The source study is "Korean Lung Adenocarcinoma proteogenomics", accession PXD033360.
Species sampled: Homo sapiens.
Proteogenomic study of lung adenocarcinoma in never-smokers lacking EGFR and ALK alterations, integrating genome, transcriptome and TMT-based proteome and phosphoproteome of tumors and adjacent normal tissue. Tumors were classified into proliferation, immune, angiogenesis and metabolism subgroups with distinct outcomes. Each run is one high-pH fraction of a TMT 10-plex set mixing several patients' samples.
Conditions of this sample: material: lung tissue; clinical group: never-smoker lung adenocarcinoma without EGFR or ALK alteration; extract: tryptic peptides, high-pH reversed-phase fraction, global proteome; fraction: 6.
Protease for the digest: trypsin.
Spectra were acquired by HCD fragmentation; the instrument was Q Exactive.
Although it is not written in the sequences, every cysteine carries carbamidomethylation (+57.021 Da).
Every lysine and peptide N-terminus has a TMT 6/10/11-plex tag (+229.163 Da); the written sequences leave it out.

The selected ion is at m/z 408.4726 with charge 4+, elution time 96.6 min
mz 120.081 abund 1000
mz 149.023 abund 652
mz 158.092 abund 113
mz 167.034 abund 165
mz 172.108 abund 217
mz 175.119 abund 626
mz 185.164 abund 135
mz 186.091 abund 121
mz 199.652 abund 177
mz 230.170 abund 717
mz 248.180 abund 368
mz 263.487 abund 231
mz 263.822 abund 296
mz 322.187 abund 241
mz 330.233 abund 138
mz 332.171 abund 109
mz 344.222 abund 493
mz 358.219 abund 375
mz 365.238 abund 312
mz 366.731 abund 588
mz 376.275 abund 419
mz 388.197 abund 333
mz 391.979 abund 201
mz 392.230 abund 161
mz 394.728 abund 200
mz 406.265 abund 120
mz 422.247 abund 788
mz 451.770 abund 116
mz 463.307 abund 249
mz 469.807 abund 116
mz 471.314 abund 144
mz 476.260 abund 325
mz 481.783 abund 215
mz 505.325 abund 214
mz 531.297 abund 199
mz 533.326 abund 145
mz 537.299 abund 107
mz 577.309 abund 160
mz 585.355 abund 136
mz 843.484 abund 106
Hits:
1) RISEQFTAM(+15.99)FR (very likely)
PTMs: oxidation on M9 | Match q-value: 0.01
What each peak is:
| m/z | ion |
|---|---|
| 175.119 | y1 |
| 322.187 | y2 |
| 358.219 | b4 2+ |
| 843.484 | b5 |
| 422.247 | b5 2+ |
| 158.092 | y1-NH3 |
| 476.260 | y4-CH4SO |
| 577.309 | y5-CH4SO |
| 537.299 | b7-H2O 2+ |
| 120.081 | immonium F |
| 230.170 | intact tag |